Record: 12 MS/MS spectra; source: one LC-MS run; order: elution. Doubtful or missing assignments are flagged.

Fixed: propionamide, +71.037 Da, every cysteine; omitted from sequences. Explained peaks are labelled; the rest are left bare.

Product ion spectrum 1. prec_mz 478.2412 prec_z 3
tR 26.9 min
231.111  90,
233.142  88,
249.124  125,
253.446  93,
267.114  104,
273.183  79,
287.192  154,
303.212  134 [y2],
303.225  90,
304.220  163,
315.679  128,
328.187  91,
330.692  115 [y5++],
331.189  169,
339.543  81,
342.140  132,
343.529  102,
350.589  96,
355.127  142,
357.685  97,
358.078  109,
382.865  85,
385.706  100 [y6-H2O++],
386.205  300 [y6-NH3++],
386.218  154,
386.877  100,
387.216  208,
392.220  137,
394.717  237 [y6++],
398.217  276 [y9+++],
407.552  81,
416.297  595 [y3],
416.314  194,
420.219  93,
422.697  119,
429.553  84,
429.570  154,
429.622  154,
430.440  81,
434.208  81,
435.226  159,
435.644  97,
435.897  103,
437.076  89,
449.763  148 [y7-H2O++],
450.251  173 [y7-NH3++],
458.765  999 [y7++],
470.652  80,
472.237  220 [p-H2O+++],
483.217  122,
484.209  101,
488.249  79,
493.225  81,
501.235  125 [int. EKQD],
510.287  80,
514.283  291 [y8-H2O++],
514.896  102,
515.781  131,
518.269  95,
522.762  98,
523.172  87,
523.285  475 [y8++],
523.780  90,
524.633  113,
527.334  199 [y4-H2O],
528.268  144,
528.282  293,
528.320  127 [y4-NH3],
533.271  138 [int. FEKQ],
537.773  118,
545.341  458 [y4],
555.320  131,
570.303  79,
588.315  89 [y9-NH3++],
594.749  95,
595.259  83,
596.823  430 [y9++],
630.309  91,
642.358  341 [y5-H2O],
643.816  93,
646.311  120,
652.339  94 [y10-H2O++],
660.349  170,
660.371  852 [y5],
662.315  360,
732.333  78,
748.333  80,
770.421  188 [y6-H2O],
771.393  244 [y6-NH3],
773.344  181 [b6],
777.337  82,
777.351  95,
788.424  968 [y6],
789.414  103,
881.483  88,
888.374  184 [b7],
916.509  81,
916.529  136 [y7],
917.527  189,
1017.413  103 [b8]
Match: (-17.03)-QEFEKQDELKR
Chance of being right: 99%
Runners-up: -
Precursor mass error: +1.6 ppm; Intensity explained: 52%; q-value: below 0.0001

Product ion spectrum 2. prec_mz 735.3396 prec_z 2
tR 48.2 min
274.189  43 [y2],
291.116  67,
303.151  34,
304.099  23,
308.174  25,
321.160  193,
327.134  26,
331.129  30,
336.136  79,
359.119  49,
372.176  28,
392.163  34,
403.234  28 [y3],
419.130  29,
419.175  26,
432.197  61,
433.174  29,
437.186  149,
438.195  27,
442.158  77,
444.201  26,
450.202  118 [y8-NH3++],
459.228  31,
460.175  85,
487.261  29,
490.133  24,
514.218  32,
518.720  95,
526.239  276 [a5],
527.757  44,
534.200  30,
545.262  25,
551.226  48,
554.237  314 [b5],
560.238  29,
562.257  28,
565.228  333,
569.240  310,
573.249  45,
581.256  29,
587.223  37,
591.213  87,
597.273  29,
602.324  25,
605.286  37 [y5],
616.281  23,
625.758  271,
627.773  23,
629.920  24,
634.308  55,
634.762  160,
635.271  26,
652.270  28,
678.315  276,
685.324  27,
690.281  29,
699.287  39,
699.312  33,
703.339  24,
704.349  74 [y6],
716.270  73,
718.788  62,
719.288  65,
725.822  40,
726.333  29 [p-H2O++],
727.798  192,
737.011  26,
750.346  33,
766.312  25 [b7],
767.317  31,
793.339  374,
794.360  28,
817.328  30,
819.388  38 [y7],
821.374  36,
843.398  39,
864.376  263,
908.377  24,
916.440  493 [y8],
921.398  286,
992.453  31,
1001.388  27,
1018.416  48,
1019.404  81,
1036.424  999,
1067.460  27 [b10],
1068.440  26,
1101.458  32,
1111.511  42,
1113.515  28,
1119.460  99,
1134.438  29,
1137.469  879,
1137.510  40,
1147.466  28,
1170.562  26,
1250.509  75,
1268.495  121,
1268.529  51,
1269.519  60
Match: (-17.03)-QASFHPDVSDEVR
Chance of being right: 90%
Runners-up: -
Precursor mass error: +4.3 ppm; Intensity explained: 16%; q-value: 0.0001

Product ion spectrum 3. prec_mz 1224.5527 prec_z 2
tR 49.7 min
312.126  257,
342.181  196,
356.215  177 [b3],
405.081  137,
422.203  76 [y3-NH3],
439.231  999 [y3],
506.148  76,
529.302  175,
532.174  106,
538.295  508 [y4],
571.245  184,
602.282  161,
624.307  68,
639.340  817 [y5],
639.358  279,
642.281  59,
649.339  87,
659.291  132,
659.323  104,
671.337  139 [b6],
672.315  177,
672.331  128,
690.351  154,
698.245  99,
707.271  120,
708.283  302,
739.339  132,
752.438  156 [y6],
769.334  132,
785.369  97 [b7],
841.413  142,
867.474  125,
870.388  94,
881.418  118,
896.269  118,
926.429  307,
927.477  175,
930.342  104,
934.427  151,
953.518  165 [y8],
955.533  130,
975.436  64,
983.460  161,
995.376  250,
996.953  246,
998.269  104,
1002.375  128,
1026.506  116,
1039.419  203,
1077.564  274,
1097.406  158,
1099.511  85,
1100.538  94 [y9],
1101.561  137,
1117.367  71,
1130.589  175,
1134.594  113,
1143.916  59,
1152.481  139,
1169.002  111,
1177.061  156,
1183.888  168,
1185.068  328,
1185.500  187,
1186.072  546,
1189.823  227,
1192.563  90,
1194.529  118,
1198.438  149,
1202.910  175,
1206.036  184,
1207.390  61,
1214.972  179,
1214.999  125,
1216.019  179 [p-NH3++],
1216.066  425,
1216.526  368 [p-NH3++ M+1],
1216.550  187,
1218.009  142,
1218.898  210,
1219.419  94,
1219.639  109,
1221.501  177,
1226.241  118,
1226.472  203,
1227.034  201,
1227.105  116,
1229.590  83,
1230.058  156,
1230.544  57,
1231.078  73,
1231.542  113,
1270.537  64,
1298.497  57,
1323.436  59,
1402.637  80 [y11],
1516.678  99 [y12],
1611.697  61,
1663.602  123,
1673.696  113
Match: LIEAEDNM(+15.99)NCQM(+15.99)SNITVTYR
Chance of being right: 99%
Runners-up: -
Precursor mass error: +5.8 ppm; Intensity explained: 23%; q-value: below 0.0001

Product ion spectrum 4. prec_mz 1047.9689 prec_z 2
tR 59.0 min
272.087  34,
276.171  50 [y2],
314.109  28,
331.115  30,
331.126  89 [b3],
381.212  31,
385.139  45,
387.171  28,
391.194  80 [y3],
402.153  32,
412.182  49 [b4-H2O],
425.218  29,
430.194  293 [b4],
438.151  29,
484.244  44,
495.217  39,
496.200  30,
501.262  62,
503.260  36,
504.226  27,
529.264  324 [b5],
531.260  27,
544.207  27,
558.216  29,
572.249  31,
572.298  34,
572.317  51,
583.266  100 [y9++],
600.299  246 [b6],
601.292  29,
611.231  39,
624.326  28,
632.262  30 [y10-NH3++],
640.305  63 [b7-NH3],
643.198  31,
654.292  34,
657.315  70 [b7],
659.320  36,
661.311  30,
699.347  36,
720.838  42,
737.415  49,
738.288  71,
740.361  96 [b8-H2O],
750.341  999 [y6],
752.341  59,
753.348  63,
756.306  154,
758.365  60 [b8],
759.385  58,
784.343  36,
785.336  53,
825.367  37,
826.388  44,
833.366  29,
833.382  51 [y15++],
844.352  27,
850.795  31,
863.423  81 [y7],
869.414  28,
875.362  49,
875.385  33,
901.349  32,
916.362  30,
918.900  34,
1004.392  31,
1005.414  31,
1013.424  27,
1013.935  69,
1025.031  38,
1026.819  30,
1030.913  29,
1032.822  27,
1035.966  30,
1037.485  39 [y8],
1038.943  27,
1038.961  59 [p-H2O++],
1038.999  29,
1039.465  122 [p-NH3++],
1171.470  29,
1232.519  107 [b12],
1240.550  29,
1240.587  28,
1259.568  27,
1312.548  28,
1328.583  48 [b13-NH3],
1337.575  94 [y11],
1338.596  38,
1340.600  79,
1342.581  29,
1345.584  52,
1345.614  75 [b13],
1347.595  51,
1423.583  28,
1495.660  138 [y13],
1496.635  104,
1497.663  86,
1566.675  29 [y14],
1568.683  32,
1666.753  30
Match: NSEVVAGTGDQCLPFDDTR
Chance of being right: 99%
Runners-up: -
Precursor mass error: -4.4 ppm; Intensity explained: 53%; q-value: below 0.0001

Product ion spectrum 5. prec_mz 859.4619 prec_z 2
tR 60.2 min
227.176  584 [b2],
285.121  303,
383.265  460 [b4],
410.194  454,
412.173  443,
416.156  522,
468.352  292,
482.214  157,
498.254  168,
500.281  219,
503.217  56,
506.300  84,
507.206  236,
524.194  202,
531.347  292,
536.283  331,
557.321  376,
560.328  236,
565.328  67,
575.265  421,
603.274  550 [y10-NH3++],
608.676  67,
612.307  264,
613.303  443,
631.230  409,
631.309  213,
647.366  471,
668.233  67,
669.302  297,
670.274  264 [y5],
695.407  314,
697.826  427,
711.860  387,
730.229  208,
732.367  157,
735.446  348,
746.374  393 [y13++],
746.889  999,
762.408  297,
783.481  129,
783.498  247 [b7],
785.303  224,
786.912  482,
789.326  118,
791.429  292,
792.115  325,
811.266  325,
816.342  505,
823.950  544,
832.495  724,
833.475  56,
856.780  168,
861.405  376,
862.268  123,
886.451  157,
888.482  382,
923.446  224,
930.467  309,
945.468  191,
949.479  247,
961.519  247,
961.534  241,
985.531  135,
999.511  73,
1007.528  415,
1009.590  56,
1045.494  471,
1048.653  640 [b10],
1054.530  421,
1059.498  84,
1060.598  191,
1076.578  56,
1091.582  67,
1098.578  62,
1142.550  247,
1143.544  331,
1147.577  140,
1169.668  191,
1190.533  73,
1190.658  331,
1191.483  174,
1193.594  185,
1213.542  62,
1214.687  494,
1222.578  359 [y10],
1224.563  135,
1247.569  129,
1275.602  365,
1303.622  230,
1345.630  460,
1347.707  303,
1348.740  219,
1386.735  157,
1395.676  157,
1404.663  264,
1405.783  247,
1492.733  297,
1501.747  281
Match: LIVGLMRPPAYCDAK
Chance of being right: 80%
Runners-up: -

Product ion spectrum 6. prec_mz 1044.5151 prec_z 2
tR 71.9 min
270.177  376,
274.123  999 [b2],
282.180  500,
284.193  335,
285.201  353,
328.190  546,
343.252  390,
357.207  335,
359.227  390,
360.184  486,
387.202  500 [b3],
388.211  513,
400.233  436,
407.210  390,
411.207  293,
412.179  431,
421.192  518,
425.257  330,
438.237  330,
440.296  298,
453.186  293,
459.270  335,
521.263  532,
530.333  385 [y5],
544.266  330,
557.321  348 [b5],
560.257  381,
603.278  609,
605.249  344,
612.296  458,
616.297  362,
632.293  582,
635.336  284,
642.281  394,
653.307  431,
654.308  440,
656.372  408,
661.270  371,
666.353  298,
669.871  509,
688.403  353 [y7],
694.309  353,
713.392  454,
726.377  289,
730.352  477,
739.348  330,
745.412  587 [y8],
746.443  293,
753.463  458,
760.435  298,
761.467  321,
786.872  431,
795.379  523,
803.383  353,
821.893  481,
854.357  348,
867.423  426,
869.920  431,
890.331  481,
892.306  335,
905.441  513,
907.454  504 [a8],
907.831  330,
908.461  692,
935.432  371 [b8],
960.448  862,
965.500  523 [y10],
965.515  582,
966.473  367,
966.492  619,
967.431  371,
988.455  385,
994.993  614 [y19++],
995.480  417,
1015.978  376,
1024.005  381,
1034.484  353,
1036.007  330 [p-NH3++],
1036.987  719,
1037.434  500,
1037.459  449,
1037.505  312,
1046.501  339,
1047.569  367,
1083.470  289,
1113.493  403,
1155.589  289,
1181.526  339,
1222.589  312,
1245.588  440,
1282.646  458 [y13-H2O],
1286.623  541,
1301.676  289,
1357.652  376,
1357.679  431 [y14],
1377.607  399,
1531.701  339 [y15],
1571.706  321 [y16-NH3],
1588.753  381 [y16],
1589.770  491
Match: VCLIGCGFSTGYGSAVNVAK
Chance of being right: 99%
Runners-up: -
Precursor mass error: -1.1 ppm; Intensity explained: 18%; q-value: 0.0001

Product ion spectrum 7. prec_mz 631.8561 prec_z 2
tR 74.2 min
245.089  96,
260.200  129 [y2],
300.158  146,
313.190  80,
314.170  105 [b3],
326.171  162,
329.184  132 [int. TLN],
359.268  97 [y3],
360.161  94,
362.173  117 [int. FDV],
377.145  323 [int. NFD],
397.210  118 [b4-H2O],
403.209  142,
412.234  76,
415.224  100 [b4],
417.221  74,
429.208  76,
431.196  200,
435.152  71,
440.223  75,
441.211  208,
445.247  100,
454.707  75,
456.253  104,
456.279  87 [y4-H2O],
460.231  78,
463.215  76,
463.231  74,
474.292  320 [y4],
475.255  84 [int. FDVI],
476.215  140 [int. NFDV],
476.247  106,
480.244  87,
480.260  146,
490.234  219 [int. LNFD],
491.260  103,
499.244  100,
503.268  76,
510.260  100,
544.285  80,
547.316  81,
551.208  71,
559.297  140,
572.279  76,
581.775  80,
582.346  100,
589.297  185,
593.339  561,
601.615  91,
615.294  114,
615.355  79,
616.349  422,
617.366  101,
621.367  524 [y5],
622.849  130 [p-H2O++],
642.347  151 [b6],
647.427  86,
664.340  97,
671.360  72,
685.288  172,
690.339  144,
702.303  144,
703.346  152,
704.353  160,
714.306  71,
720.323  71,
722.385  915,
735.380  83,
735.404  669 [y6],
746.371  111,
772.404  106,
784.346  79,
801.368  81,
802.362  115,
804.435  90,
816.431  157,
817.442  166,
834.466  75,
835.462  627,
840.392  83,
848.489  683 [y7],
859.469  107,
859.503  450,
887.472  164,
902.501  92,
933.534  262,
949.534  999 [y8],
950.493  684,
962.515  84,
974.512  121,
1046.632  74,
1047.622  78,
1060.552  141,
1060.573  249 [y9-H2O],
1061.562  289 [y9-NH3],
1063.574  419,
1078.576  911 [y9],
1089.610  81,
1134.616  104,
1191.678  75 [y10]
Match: ALETLNFDVIK
Chance of being right: 99%
Runners-up: -
Precursor mass error: +4.6 ppm; Intensity explained: 36%; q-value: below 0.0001

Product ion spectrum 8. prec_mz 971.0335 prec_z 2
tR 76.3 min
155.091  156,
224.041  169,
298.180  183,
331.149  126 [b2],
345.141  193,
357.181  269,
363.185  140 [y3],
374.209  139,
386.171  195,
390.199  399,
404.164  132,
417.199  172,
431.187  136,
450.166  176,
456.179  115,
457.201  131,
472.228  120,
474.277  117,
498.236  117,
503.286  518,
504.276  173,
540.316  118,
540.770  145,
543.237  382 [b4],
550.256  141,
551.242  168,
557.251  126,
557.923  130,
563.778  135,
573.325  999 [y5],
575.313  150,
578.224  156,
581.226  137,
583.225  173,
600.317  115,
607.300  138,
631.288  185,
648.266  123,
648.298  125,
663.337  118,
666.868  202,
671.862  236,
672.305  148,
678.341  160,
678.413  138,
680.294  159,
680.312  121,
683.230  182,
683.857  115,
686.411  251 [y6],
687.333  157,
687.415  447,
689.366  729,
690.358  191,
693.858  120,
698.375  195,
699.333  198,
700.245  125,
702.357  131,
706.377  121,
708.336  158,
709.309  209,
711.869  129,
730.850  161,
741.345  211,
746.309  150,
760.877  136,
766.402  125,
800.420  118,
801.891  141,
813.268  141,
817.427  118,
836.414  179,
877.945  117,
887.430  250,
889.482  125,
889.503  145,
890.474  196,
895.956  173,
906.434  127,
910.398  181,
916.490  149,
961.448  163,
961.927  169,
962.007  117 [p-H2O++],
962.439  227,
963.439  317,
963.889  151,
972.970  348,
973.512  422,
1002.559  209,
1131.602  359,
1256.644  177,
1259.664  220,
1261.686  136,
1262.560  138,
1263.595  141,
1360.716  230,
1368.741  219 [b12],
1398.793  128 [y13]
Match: CRPDQLTGLSLLPLSEK
Chance of being right: 90%
Runners-up: -
Precursor mass error: +6.4 ppm; Intensity explained: 12%; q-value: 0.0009

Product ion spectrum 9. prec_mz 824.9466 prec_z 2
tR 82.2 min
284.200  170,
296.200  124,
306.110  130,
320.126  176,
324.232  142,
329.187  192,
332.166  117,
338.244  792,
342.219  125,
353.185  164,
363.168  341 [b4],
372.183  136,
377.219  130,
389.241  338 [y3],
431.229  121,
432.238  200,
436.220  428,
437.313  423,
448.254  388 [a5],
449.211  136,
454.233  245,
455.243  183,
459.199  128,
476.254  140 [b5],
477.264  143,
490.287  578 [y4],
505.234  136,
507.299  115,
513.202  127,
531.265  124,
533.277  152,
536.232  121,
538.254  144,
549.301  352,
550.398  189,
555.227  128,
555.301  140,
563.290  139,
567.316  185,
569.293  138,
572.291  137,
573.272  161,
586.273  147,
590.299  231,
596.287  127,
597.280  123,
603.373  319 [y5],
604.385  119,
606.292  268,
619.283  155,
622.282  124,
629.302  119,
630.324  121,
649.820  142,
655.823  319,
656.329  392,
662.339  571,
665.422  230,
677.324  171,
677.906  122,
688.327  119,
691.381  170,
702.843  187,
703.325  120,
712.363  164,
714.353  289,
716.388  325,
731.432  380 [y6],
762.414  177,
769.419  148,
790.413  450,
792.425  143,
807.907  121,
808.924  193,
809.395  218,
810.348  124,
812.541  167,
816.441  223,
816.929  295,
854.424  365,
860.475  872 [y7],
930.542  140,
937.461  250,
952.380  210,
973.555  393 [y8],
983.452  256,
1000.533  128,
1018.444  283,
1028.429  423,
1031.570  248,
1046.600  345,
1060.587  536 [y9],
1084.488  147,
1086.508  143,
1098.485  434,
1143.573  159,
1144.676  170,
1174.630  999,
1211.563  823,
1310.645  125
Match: AFSGLLSLEQLTLEK
Chance of being right: 90%
Runners-up: -
Precursor mass error: -18.0 ppm; Intensity explained: 18%; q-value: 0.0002

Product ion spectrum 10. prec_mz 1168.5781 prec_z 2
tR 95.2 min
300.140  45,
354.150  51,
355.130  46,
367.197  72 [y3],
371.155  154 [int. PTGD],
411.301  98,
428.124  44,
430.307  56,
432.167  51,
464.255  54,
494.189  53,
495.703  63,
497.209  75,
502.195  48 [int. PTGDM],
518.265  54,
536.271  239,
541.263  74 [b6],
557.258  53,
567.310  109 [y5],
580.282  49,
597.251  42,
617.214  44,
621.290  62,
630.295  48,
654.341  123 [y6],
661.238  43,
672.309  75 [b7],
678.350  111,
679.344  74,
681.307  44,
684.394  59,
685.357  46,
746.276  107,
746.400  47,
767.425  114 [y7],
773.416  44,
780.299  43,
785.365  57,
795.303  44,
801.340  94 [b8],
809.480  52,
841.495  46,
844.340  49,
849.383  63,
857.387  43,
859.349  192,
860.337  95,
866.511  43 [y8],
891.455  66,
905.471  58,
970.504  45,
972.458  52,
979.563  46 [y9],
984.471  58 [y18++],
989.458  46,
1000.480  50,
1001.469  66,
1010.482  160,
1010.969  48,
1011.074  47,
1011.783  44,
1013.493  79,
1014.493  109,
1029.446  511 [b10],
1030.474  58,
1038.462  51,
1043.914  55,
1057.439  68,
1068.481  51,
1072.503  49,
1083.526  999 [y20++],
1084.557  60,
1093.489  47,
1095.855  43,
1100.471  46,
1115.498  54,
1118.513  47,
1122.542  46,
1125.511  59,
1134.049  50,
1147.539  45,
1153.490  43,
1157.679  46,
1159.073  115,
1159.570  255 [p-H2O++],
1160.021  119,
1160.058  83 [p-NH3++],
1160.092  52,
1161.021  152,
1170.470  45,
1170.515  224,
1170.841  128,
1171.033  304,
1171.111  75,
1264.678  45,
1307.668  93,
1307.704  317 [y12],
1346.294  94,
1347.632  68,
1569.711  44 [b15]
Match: AVPTGDMEDLPCGLVLSSIGYK
Chance of being right: 99%
Runners-up: -
Precursor mass error: -1.0 ppm; Intensity explained: 36%; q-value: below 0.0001

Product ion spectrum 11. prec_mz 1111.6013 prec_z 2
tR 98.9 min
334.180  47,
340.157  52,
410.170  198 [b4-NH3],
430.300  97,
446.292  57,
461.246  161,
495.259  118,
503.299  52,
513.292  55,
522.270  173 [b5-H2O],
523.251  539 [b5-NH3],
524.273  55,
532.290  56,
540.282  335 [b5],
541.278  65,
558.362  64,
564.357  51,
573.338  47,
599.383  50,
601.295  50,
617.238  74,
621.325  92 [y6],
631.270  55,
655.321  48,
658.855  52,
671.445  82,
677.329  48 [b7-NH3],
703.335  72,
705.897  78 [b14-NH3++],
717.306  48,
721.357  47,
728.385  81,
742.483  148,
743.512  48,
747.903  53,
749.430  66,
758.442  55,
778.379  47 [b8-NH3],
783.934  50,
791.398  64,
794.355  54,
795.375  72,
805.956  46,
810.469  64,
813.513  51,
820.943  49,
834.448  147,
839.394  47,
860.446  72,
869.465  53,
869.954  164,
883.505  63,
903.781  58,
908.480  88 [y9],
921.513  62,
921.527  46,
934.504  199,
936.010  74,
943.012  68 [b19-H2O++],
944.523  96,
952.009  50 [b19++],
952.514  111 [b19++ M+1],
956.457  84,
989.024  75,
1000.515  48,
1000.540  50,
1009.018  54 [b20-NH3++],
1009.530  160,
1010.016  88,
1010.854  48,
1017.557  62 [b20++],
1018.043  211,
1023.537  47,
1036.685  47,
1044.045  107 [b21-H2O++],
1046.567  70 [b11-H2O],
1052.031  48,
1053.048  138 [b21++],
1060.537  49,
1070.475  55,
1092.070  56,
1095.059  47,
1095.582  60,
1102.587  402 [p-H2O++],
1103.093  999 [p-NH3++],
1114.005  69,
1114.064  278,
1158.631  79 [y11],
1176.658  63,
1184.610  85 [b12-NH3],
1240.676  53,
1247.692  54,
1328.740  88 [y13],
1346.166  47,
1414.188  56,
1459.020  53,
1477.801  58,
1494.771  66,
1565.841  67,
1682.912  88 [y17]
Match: QPSNLPGTVAVHILSSTSLMAV
Chance of being right: 90%
Runners-up: -
Precursor mass error: +4.7 ppm; Intensity explained: 42%; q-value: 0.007

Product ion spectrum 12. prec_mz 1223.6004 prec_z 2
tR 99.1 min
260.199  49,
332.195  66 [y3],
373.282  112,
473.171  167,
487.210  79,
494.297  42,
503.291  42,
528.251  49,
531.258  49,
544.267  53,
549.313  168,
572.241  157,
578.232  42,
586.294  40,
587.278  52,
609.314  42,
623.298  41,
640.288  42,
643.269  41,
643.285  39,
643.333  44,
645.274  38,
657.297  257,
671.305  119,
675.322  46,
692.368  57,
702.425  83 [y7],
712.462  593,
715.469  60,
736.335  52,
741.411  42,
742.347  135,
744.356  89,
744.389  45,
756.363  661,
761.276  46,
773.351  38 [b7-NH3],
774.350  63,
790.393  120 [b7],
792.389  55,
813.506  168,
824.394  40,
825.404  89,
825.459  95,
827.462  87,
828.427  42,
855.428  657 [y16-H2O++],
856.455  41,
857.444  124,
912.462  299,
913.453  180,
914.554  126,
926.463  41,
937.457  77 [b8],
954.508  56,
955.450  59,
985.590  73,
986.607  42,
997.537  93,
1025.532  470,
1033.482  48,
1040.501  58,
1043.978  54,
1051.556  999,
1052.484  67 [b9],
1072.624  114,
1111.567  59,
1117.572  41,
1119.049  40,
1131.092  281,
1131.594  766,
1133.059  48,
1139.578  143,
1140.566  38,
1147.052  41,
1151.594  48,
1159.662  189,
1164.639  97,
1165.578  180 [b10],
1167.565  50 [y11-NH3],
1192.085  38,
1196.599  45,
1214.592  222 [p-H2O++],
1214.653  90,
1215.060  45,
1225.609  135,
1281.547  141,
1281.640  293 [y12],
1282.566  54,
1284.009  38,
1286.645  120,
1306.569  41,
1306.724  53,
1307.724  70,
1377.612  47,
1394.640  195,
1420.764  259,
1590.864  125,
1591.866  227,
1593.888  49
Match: VLCQGFAFDIPGFYDSGLLQGK
Chance of being right: 55%
Runners-up: VFIM(+15.99)DNCEELIPEYLNFIR as its M+1 isotope (10%)
More than one peptide fits the precursor and some of the fragments.
Probably mixed in: ALPDMEVVGLNFSSATTPELLLK/2 at m/z 1223.15, with 260.199: y2; 373.282: y3; 528.251: b5; 657.297: b6; 712.462: y6; 756.363: b7; 813.506: y7; 914.554: y8; 985.590: y9; 1025.532: b10; 1072.624: y10; 1139.578: b11; 1159.662: y11; 1286.645: b12; 1306.724: y12; 1420.764: y13

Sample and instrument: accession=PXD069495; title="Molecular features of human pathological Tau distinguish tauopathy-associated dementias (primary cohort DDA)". The sample under study is from Homo sapiens. Conditions of this sample: material: cerebral cortex; clinical group: Alzheimer disease; extract: sarkosyl-insoluble fraction. Digestion: trypsin. Acquired on timsTOF Pro.